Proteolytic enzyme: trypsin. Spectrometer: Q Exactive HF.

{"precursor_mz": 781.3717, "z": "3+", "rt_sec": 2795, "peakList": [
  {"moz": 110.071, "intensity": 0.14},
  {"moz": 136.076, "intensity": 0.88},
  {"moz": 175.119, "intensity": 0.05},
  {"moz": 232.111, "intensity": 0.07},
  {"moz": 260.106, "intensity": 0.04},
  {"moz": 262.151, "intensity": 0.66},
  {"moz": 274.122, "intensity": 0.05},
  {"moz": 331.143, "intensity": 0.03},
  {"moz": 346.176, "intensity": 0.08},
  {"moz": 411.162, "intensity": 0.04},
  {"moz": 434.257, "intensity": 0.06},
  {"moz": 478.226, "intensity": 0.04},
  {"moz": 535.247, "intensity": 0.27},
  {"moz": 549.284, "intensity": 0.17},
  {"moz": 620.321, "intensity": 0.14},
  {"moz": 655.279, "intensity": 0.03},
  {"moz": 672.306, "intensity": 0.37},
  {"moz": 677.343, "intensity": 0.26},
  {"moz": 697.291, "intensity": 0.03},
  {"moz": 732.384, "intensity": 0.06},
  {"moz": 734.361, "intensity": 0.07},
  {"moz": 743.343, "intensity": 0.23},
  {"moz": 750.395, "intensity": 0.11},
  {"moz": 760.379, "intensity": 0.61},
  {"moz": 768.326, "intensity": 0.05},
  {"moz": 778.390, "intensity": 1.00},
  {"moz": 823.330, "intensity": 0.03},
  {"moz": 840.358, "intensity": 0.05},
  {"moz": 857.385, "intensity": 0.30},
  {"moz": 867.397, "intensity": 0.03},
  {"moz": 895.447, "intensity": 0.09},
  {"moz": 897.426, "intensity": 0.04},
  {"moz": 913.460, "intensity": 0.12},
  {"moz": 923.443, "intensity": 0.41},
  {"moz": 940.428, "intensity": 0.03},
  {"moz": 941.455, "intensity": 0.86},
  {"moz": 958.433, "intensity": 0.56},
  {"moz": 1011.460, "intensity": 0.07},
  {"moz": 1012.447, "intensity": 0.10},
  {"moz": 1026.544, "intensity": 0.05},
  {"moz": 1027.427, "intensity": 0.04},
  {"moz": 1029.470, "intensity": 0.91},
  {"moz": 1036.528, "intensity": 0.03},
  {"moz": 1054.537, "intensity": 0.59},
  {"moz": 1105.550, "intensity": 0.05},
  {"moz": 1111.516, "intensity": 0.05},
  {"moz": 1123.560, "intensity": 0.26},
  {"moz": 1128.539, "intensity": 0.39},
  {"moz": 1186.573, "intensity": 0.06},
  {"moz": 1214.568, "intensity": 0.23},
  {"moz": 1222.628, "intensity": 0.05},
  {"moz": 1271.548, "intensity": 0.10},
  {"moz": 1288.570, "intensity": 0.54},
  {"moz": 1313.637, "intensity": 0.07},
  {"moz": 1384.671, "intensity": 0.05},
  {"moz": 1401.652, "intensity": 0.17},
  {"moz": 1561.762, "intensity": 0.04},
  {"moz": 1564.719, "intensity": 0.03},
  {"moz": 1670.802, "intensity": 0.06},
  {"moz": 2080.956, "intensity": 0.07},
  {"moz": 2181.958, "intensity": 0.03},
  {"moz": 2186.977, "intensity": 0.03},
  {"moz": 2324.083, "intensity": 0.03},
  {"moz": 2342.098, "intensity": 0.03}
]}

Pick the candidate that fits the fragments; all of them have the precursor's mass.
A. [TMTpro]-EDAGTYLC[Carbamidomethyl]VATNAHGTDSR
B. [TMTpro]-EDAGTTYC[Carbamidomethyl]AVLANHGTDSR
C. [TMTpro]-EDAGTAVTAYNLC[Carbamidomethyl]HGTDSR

Option: A; peptide: [TMTpro]-EDAGTYLC[Carbamidomethyl]VATNAHGTDSR.

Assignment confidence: secure, 99%
Assigned peaks:
* 110.071 = H immonium
* 136.076 = Y immonium
* 175.119 = y_1
* 232.111 = int. C[Carbamidomethyl]V-CO
* 260.106 = int. C[Carbamidomethyl]V
* 262.151 = y_2
* 274.122 = int. LC[Carbamidomethyl]
* 331.143 = int. C[Carbamidomethyl]VA
* 411.162 = int. HGTD
* 434.257 = b_1
* 478.226 = y_4
* 535.247 = y_5
* 549.284 = b_2
* 620.321 = b_3
* 655.279 = y_6-NH3
* 672.306 = y_6
* 677.343 = b_4
* 743.343 = y_7
* 750.395 = a_5
* 760.379 = b_5-H2O
* 778.390 = b_5
* 840.358 = y_8-NH3
* 857.385 = y_8
* 913.460 = a_6
* 923.443 = b_6-H2O
* 940.428 = y_9-H2O
* 941.455 = b_6
* 958.433 = y_9
* 1011.460 = y_10-H2O
* 1012.447 = y_10-NH3
* 1026.544 = a_7
* 1029.470 = y_10
* 1036.528 = b_7-H2O
* 1054.537 = b_7
* 1111.516 = y_11-NH3
* 1128.539 = y_11
* 1186.573 = a_8
* 1214.568 = b_8
* 1271.548 = y_12-NH3
* 1288.570 = y_12
* 1313.637 = b_9
* 1384.671 = b_10
* 1401.652 = y_13
* 1564.719 = y_14
* 1670.802 = b_13
* 2080.956 = b_17
* 2342.098 = precursor